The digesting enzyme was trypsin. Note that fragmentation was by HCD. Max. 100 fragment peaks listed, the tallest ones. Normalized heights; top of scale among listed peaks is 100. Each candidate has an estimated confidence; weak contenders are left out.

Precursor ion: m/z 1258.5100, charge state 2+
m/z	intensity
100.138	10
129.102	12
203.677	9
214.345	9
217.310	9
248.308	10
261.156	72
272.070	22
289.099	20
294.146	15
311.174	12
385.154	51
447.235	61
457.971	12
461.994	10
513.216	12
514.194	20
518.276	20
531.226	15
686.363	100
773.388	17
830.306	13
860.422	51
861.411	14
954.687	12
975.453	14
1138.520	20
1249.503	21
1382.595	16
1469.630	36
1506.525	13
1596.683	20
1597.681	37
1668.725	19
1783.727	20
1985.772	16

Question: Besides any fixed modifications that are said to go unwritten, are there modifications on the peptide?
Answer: Yes, carbamidomethylation on C2 and deamidation on N12.

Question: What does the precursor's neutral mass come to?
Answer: Neutral mass: 2515.005 Da; formula: (m/z − 1.00728) × 2.

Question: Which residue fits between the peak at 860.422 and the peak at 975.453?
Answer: Peak-to-peak difference 115.031; matches aspartate (D), residue mass 115.027.

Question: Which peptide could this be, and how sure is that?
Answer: QC[Carbamidomethyl]LEDSDAGASN[Deamidated]EYDSSPAAWNK, confident

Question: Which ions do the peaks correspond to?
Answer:
686.36 → y6
261.16 → y2
447.24 → y3
385.15 → b3-NH3
860.42 → y8
1597.68 → y15
1469.63 → y13
272.07 → b2-NH3
1249.50 → precursor-H2O++
289.10 → b2
1783.73 → y17
514.19 → b4-NH3
1138.52 → y10
518.28 → y4
1668.73 → y16
773.39 → y7
1382.60 → y12
1985.77 → y19
531.23 → b4
975.45 → y9
830.31 → b7-H2O
129.10 → y1-H2O
513.22 → b4-H2O

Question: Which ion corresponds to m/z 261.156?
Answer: The ion observed at m/z 261.156 is y2. It represents the last 2 residues (NK), charge 1+.